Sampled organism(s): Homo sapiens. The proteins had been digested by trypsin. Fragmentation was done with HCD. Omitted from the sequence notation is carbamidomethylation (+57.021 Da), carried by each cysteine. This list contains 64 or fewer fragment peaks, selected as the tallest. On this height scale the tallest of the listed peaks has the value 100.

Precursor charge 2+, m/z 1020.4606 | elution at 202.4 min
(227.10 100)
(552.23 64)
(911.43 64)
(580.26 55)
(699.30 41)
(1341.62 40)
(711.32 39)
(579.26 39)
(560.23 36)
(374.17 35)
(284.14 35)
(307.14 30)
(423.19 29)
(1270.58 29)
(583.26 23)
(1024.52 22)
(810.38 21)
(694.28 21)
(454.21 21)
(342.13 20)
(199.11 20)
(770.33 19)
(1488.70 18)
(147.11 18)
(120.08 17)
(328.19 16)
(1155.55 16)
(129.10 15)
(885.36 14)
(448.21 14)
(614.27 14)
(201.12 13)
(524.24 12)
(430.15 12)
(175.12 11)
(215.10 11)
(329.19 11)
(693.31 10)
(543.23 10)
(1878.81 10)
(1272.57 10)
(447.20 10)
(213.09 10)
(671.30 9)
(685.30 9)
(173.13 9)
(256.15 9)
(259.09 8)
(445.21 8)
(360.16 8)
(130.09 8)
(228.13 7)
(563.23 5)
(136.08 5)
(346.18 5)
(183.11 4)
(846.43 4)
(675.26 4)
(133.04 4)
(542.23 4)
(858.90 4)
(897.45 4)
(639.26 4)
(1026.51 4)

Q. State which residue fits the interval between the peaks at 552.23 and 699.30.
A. The step is 147.07; phenylalanine (F) has residue mass 147.07 and matches it.

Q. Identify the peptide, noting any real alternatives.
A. [Gln->pyro-Glu]-QVDPEFADMITVQEFCK (high, 99%)

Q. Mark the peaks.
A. 120.08 (imm F) | 129.10 (y1-H2O) | 130.09 (y1-NH3) | 133.04 (imm C(cam)) | 147.11 (y1) | 173.13 (internal TV-CO) | 183.11 (a2) | 199.11 (internal PE-CO) | 201.12 (internal TV) | 213.09 (internal DP) | 215.10 (internal VD) | 227.10 (internal PE) | 228.13 (internal VQ) | 307.14 (y2) | 342.13 (internal DPE) | 346.18 (internal MIT) | 360.16 (internal DMI) | 374.17 (internal PEF) | 423.19 (b4) | 445.21 (internal PEFA) | 454.21 (y3) | 524.24 (a5) | 552.23 (b5) | 560.23 (internal PEFAD) | 583.26 (y4) | 671.30 (a6) | 694.28 (y5-NH3) | 699.30 (b6) | 711.32 (y5) | 770.33 (b7) | 810.38 (y6) | 885.36 (b8) | 911.43 (y7) | 1024.52 (y8) | 1155.55 (y9) | 1270.58 (y10) | 1341.62 (y11) | 1488.70 (y12)

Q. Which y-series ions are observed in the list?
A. y1, y2, y3, y4, y5, y6, y7, y8, y9, y10, y11 and y12.

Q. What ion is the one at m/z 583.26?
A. mz=583.26; ion=y4; description=the last 4 residues (EFCK), charge 1+